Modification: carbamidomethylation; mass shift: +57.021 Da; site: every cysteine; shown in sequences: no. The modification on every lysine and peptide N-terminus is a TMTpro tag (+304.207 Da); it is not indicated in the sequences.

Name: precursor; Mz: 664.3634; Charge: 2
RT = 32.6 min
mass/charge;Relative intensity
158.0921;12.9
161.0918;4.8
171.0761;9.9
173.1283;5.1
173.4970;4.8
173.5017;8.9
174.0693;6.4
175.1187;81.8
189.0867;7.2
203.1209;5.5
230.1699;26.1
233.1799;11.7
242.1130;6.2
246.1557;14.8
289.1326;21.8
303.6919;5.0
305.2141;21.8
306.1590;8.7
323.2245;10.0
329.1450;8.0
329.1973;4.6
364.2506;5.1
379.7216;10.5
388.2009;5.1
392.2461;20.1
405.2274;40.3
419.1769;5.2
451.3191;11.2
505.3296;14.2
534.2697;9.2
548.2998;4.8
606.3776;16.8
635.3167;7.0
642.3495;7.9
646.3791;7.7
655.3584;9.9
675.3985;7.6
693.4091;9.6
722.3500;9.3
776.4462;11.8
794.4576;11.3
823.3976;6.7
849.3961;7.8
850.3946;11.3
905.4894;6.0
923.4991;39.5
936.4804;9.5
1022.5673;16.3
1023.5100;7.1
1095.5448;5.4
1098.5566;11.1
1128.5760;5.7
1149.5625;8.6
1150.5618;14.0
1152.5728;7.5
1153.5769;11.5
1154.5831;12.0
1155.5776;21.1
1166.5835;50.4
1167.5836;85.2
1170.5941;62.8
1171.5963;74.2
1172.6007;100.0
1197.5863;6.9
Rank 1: SLTSTEVMR (almost certain, 99%)
Mods: only the fixed ones | Chemical formula: C49[13C]7H99N13[15N]2O19S | Calculated mass: 1326.7138 Da | Backbone bonds with an ion: 8 of 8 | Protein: Double zinc ribbon and ankyrin repeat-containing protein 1 (Dzank1, D4A039) | Stretches of unproven order: none
What each peak is:
ion	m/z
y1	175.1187
y2	306.1590
y3	405.2274
y4	534.2697
y5	635.3167
y6	722.3500
y7	823.3976
y8	936.4804
b1	392.2461
b2	505.3296
b3	606.3776
b4	693.4091
b5	794.4576
b6	923.4991
b7	1022.5673
y1-NH3	158.0921
y2-NH3	289.1326
y3-NH3	388.2009
b4-H2O	675.3985
b5-H2O	776.4462
b6-H2O	905.4894
a1	364.2506
p-H2O²⁺	655.3584
internal TSTE	419.1769
tag ion	305.2141

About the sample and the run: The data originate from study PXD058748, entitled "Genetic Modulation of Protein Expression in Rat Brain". Sampled organism(s): Rattus norvegicus. Sample conditions: material: whole brain. Proteins were cut into peptides with trypsin. Recorded with HCD fragmentation (instrument: Orbitrap Fusion).